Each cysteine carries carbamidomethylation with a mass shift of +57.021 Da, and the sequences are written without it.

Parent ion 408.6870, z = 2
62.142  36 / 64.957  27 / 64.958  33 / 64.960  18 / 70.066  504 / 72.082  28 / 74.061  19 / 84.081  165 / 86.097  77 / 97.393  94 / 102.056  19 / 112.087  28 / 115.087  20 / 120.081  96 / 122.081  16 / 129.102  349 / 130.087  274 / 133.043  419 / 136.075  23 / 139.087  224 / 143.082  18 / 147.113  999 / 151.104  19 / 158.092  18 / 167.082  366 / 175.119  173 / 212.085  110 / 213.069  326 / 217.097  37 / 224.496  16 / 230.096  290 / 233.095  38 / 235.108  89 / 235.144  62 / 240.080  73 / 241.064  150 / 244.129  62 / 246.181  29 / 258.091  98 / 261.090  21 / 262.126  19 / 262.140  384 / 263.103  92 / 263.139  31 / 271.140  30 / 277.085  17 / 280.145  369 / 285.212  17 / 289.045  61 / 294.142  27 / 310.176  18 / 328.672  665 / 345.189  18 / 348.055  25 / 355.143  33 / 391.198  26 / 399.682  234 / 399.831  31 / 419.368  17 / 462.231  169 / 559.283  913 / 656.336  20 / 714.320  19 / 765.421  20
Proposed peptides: {"CPPGTER": "probable"}
Modified residues: only the fixed ones; Elemental formula: C32H53N11O12S; Monoisotopic mass: 815.3596 Da; Share of listed intensity explained: 47%; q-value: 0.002; Species: Porites lobata; Neutral mass: 815.359 Da; Stretches of unproven order: G4-E6
Annotated peaks: 70.066 P immonium | 74.061 T immonium | 102.056 E immonium | 112.087 R-NH3 immonium | 133.043 a1 | 158.092 y1-NH3 | 175.119 y1 | 230.096 a2 | 240.080 b2-H2O | 258.091 b2 | 271.140 y5-H2O 2+ | 280.145 y5 2+ | 328.672 y6 2+ | 355.143 b3 | 399.682 precursor-H2O 2+ | 462.231 y4 | 559.283 y5 | 656.336 y6

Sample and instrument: Organism of origin: Porites lobata. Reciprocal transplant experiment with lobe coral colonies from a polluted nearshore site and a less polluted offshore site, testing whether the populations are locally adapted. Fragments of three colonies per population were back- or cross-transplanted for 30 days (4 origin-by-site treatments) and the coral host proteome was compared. Recorded for this sample: material: coral fragment; extract: host S9 post-mitochondrial protein fraction, tryptic digest. Enzymatic digestion was performed using trypsin. Acquired on Q Exactive with HCD.